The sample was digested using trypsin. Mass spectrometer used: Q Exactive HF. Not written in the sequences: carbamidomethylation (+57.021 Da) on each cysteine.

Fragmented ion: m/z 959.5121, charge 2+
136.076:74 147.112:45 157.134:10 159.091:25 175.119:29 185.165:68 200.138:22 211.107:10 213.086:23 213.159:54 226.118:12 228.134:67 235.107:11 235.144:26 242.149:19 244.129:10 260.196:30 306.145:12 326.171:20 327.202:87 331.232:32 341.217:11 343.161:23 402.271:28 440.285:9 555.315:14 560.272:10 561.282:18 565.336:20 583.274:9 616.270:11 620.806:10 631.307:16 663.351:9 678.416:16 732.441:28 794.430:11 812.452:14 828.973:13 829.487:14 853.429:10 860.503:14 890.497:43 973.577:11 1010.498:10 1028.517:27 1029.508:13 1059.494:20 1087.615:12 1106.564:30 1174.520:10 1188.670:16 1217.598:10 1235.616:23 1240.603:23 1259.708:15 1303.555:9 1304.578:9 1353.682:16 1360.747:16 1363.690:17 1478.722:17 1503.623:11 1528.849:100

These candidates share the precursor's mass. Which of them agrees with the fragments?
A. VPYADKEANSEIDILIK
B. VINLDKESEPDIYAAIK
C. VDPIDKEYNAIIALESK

Best fit: B
b and y ions matched to peaks: 2 for A, 21 for B and 1 for C.

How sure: confident, 99%
Fragment matches:
136.076: imm Y
147.112: y1
185.165: a2
200.138: internal-IN-CO
213.086: internal-PD
213.159: b2
228.134: internal-IN
235.107: internal-YA
244.129: internal-DK
260.196: y2
306.145: internal-YAA
326.171: internal-PDI
327.202: b3
331.232: y3
341.217: internal-INL
343.161: internal-NLD
402.271: y4
440.285: b4
555.315: b5
560.272: internal-PDIYA
565.336: y5
620.806: b11²⁺
631.307: internal-PDIYAA
678.416: y6
794.430: b7-H2O
812.452: b7
853.429: y15²⁺
890.497: y8
1010.498: b9-H2O
1028.517: b9
1106.564: y10
1217.598: y11-H2O
1235.616: y11
1240.603: b11
1353.682: b12
1363.690: y12
1478.722: y13
Another precursor seems to contribute: YVKPATATNLQPTVLFR/2 at m/z 960.04, with y1 175.119, y6 732.441, y7 860.503, y8 973.577, y10 1188.670, y11 1259.708, y12 1360.747, y14 1528.849